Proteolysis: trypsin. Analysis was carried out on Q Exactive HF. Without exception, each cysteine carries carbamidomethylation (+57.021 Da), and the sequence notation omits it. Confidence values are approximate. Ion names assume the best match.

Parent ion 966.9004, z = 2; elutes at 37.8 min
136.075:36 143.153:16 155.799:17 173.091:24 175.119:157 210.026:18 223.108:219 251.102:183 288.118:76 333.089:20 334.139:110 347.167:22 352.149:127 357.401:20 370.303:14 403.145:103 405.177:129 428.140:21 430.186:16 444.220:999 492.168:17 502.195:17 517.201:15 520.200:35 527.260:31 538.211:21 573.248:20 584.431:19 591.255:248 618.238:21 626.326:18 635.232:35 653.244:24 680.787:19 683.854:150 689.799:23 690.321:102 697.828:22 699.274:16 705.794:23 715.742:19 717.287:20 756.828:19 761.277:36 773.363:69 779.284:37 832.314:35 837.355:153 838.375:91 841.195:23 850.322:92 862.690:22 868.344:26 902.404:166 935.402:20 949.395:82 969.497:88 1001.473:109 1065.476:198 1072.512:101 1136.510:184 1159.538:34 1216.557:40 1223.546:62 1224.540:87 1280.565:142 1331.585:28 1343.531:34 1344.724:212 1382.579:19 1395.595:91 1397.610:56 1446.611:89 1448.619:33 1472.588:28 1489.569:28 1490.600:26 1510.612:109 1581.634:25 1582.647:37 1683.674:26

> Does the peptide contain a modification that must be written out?
Yes. Present: oxidation on M12 and oxidation on M14.

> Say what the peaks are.
136.075: immonium Y | 173.091: int(TA) | 175.119: y1 | 223.108: a2 | 251.102: b2 | 288.118: int(TAD) | 334.139: b3-H2O | 347.167: y3 | 352.149: b3 | 403.145: int(TADD) | 405.177: b4-H2O | 444.220: y4 | 520.200: b5-H2O | 527.260: y5-CH4SO | 538.211: b5 | 573.248: y5-H2O | 591.255: y5 | 626.326: y6-CH4SO | 635.232: b6-H2O | 653.244: b6 | 690.321: y6 | 773.363: y7-CH4SO | 779.284: b8-H2O | 837.355: y7 | 850.322: b9-H2O | 868.344: b9 | 902.404: y8-CH4SO | 949.395: b10-H2O | 1001.473: y9-CH4SO | 1065.476: y9 | 1072.512: y10-CH4SO | 1136.510: y10 | 1159.538: y11-CH4SO | 1216.557: y12-CH4SO | 1223.546: y11 | 1224.540: y11 iso1 | 1280.565: y12 | 1331.585: y13-CH4SO | 1395.595: y13 | 1446.611: y14-CH4SO | 1489.569: b14 | 1510.612: y14 | 1581.634: y15 | 1582.647: y15 iso1

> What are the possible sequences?
SYTADDGSAVEM(ox)VM(ox)PGDR
Probability: 99%

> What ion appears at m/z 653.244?
The identity of the m/z 653.244 peak is b6: the first 6 residues (SYTADD), charge 1+.

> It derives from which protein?
Elongation factor Tu (tuf, P74227), residues 344 to 361.